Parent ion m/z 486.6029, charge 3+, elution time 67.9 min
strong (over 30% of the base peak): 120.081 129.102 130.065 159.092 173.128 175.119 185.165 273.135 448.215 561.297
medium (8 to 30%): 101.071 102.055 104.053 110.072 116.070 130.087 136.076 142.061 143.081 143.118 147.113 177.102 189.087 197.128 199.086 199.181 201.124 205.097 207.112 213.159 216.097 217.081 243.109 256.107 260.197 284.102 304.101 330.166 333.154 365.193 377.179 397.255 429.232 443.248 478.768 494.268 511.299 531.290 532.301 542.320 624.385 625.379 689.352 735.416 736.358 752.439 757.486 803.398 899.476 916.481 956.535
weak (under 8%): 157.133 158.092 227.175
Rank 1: LVSEIINQLASDR [confident]
Chemical formula: C62H108N18O22
Precursor mass error: -1.2 ppm
Matched intensity: 36%
Precursor neutral mass: 1456.787 Da
Residues whose order the peaks leave open: L1-V2, S3-E4, S11-D12
Ion assignments: immonium Q = 101.071 | immonium E = 102.055 | y1-NH3 = 158.092 | y1 = 175.119 | a2 = 185.165 | b2 = 213.159 | y4-NH3(2+) = 216.097 | internal SEI = 330.166 | y3 = 377.179 | b4 = 429.232 | internal SEII = 443.248 | y4 = 448.215 | b5 = 542.320 | y5 = 561.297 | y6 = 689.352 | y7 = 803.398 | y8 = 916.481

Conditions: The sample was taken from Maribacter sp. MAR_2009_72. Proteolytic enzyme: trypsin. Fragment spectra were generated by HCD and measured on Q Exactive HF.